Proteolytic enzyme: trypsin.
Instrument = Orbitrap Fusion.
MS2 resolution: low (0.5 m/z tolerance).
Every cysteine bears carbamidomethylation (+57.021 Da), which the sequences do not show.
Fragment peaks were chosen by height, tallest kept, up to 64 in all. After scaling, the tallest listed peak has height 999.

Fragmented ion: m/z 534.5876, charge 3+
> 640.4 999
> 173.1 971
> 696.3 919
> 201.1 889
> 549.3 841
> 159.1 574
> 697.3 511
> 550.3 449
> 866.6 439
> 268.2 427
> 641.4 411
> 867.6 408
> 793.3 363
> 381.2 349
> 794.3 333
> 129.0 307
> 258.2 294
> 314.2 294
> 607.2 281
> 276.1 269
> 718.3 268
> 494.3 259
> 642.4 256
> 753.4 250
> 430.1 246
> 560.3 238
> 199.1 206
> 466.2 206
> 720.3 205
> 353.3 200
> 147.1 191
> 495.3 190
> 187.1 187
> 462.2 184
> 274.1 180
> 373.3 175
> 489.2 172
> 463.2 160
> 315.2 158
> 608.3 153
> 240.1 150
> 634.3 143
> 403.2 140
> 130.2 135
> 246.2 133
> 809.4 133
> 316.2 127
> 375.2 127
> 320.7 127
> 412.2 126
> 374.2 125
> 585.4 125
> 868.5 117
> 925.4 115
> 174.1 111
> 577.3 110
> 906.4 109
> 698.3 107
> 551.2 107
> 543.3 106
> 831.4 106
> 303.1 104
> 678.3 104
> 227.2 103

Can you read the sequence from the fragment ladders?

Precursor m/z 534.5876 at 3+ works out to 1600.741 Da neutral mass.

y fragments, read from the C-terminus, starting with one water and one proton (19.018):
y1 147.1: +128.1 = K/Q
y2 276.1: +129.0 = E
y3 462.2: +186.1 = W
y4 549.3: +87.1 = S
y5 696.3: +147.0 = F
y6 809.4: +113.1 = L/I
Difference between MH+ and the last y ion: 792.3 = unidentified residues

b ladder, read from the N-terminal end, beginning with a proton (1.007):
b 187.1: +186.1 = perhaps W, or A + D, or E + G, or S + V (order unknown)
b 430.1: +243.0 = perhaps D + K/Q, or E + N, or G + W, or R + S (order unknown)
b 577.3: +147.2 = F
b 678.3: +101.0 = T
b 793.3: +115.0 = D
b 906.4: +113.1 = L/I

From these steps alone: [186.1 Da][243.0 Da]FTDLFSWE(K/Q). Mass does not tell L from I, so L stands for either.

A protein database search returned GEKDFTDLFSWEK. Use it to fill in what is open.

186.1 = GE (calculated 186.064)
243.0 = KD (calculated 243.122)
Total: 1600.741 Da calculated, 1600.741 Da from the precursor.

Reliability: 99%
Ions assigned: 147.1 is y(1) +K, 276.1 is y(2) +E, 462.2 is y(3) +W, 549.3 is y(4) +S, 696.3 is y(5) +F, 809.4 is y(6) +L, 187.1 is b(2) +GE, 430.1 is b(4) +KD, 577.3 is b(5) +F, 678.3 is b(6) +T, 793.3 is b(7) +D, 906.4 is b(8) +L, 129.0 is y(1)-H2O, 412.2 is b(4)-H2O, 159.1 is imm. W, 697.3 is y(5) isotope